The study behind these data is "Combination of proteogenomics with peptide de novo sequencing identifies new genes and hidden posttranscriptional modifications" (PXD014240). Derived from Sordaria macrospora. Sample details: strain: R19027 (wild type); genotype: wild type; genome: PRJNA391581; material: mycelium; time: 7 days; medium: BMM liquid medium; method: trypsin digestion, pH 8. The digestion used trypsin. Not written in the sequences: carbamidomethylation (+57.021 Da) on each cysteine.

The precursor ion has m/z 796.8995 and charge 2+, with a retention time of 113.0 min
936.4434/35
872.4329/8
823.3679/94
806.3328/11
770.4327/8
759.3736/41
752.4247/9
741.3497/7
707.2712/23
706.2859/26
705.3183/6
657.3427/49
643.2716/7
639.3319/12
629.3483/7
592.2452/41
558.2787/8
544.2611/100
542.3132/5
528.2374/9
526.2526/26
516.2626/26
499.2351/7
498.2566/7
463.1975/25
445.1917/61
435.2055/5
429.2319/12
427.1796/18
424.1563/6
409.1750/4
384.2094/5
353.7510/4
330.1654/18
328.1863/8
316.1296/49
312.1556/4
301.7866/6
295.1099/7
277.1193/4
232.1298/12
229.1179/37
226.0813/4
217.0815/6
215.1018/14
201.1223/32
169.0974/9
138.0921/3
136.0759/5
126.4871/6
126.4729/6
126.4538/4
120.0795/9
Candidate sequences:
1) DLTDVIIPAM[Oxidation]FENV - confident
Formula: C71H113N15O24S | Calculated monoisotopic mass: 1591.7804 Da | Protein: DNA ligase (SMACR_00082, A0A8S8ZKB7) | Residues: 508-521 | Specificity: one end was not made by the enzyme | Order not fixed by the main ion series: D1-L2, P8-E12, N13-V14
Annotation:
* 232.1298 = y2
* 823.3679 = y7
* 936.4434 = y8
* 229.1179 = b2
* 330.1654 = b3
* 445.1917 = b4
* 544.2611 = b5
* 657.3427 = b6
* 770.4327 = b7
* 215.1018 = y2-NH3
* 806.3328 = y7-NH3
* 312.1556 = b3-H2O
* 427.1796 = b4-H2O
* 526.2526 = b5-H2O
* 639.3319 = b6-H2O
* 752.4247 = b7-H2O
* 201.1223 = a2
* 516.2626 = a5
* 629.3483 = a6
* 169.0974 = PA internal
* 217.0815 = TD internal
* 277.1193 = FE internal
* 295.1099 = M[Oxidation]F internal
* 316.1296 = PAM[Oxidation] internal
* 328.1863 = DVI internal
* 424.1563 = M[Oxidation]FE internal
* 429.2319 = LTDV internal
* 463.1975 = PAM[Oxidation]F internal
* 592.2452 = PAM[Oxidation]FE internal
* 706.2859 = PAM[Oxidation]FEN internal
* 120.0795 = imm. F